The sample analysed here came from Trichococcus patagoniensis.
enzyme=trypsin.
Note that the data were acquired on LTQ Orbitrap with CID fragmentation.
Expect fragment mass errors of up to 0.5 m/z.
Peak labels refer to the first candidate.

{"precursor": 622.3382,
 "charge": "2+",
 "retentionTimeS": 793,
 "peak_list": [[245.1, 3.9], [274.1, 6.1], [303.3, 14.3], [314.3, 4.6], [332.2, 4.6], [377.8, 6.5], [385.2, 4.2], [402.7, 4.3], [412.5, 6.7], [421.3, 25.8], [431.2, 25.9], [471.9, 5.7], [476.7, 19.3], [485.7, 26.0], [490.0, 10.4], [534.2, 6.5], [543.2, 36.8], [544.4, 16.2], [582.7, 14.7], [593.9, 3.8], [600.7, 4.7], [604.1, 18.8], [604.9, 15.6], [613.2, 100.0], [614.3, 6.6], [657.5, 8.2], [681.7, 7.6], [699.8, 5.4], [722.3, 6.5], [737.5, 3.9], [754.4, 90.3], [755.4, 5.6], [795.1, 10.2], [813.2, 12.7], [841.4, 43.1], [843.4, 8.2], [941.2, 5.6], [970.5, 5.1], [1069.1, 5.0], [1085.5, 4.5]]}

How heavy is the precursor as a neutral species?
That works out to 1242.662 Da: (m/z − 1.00728) × 2.

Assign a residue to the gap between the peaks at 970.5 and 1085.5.
Spacing 115.0 -> aspartate (D), residue mass 115.0.

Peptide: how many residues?
Length: 11 residues.

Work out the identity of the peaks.
303.3: y2
431.2: y3
657.5: y5
754.4: y6
377.8: y6^2
841.4: y7
421.3: y7^2
970.5: y8
485.7: y8^2
1085.5: y9
543.2: y9^2
593.9: y10^2
274.1: b3
490.0: b5
813.2: b8
941.2: b9
737.5: y6-17
476.7: y8-18^2
385.2: b4-18
795.1: b8-18
613.2: prec-18^2
755.4: y6 M+1

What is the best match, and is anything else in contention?
GTDESPIIKQR 0.99